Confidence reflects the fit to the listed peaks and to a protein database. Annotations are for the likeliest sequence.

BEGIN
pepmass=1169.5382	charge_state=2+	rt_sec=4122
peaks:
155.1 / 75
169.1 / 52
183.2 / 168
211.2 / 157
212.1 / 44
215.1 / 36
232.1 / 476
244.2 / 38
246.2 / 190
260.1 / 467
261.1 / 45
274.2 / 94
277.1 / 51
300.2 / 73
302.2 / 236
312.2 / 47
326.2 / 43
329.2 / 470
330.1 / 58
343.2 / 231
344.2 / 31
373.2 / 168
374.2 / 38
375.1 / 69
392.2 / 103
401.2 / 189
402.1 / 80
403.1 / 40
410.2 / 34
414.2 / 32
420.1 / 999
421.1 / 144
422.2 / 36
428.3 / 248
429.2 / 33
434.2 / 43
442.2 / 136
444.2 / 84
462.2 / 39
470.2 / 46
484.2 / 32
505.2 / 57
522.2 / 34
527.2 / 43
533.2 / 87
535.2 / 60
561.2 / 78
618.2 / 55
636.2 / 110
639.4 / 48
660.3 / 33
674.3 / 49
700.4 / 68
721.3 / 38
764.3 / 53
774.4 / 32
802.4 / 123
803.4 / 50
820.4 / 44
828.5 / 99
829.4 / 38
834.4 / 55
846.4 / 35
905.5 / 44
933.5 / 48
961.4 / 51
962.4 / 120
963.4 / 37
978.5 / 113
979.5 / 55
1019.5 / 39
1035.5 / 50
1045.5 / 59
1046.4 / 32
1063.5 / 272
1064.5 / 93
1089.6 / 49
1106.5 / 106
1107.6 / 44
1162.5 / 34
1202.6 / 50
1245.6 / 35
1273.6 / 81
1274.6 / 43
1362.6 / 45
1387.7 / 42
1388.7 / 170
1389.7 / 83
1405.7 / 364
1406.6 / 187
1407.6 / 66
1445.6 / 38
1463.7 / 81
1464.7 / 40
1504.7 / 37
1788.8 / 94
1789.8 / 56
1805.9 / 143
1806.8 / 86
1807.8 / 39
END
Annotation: y2+ +LN = 246.2 | y3+ +P = 343.2 | y4+ +T = 444.2 | y8+ = 978.5 | y9+ +K = 1106.5 | y12+ +PSD = 1405.7 | y13+ +V = 1504.7 | y16+ +PGF = 1805.9 | b2+ +C(+57.02)V = 260.1 | b3+ +C(+57.02) = 420.1 | b4+ +L = 533.2 | b7+ +PGF = 834.4 | b8+ +V = 933.5 | y3-NH3+ = 326.2 | y8-NH3+ = 961.4 | y12-H2O+ = 1387.7 | y12-NH3+ = 1388.7 | y16-NH3+ = 1788.8 | a2+ = 232.1 | a3+ = 392.2 | a4+ = 505.2 | a8+ = 905.5 | b3+ 13C = 421.1 | y8+ 13C = 979.5 | y9+ 13C = 1107.6 | y12-NH3+ 13C = 1389.7 | y12+ 13C = 1406.6 | y16-NH3+ 13C = 1789.8 | y16+ 13C = 1806.8
Best candidate: C(+57.02)VC(+57.02)LPGFVPSDKPNYC(+57.02)TPLN
Probability: 0.99
Precursor mass error: +1.1 ppm; Intensity explained: 47%; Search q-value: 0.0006

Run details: Proteolytic enzyme: trypsin. Ions fragmented via HCD. Fragment m/z values are accurate only to about 0.5.